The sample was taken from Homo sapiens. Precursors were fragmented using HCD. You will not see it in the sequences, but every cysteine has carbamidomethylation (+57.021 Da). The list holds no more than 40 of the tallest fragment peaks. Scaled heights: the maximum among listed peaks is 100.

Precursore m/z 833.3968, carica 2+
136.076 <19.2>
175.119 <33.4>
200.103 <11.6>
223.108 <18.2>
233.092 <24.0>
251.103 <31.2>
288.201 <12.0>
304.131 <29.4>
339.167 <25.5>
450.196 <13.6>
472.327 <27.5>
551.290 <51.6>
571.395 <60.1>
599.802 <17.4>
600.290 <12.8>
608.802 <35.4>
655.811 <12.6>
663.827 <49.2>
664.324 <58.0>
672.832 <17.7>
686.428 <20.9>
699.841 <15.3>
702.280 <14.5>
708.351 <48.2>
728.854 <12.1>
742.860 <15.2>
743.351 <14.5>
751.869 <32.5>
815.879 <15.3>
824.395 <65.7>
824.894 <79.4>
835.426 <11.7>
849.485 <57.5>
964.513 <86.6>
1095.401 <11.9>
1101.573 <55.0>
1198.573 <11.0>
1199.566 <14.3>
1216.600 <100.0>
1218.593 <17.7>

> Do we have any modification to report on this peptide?
The answer is yes: deamidation on N5.

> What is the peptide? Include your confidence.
{"YSAQN(+0.98)HDYDVALLR": "99%"}

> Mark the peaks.
136.076 = immonium Y, 175.119 = y1, 200.103 = int. AQ, 223.108 = a2, 233.092 = b2-H2O, 251.103 = b2, 288.201 = y2, 304.131 = b3-H2O, 450.196 = b4, 472.327 = y4, 551.290 = y9^2, 571.395 = y5, 599.802 = y10-H2O^2, 600.290 = y10-NH3^2, 608.802 = y10^2, 663.827 = y11-H2O^2, 664.324 = y11-NH3^2, 672.832 = y11^2, 686.428 = y6, 699.841 = y12-NH3^2, 702.280 = b6, 708.351 = y12^2, 742.860 = y13-H2O^2, 743.351 = y13-NH3^2, 751.869 = y13^2, 824.395 = p-H2O^2, 824.894 = p-H2O^2+i, 849.485 = y7, 964.513 = y8, 1095.401 = b9, 1101.573 = y9, 1199.566 = y10-NH3, 1216.600 = y10

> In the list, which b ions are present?
b2, b4, b6 and b9.

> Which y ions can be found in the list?
y1, y2, y4, y5, y6, y7, y8, y9, y10, y11, y12 and y13.

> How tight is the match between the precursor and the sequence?
The mass error is -0.2 ppm, as the calculated m/z is 833.3970.